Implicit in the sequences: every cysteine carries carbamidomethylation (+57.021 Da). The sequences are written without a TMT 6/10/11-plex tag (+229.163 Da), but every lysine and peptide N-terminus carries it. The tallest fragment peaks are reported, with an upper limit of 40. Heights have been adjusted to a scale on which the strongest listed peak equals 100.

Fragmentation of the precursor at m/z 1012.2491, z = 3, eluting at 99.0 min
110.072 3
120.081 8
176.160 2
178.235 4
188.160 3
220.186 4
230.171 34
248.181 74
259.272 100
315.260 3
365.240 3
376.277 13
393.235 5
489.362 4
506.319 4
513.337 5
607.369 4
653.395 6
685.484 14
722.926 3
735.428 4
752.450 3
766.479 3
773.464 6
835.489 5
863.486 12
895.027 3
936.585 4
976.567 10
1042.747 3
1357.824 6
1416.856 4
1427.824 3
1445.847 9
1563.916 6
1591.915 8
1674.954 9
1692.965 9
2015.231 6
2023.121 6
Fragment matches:
y1 +K 376.277
y2 +L 489.362
y4 +PV 685.484
y5 +K 1042.747
b1 +Y 393.235
b2 +L 506.319
b3 +T 607.369
b4 +Q 735.428
b5 +Q 863.486
b6 +L 976.567
a1 365.240
a5 835.489
imm F 120.081
intact tag 230.171
Candidates:
- YLTQQLPDSYFIMYKPVLK (near certain)
PTMs: only the fixed ones
Matched intensity: 30%
Cleavages seen: 10 of 18
Protein: Uncharacterized protein YtlQ (ytlQ, O34471)

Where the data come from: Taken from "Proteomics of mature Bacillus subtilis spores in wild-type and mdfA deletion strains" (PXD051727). The specimen is from Bacillus subtilis PY79. Recorded for this sample: strain: PY79; material: mature spores; extract: high pH reversed-phase peptide fraction; fraction: 8. Proteolysis was carried out with trypsin. Instrument = Orbitrap Fusion.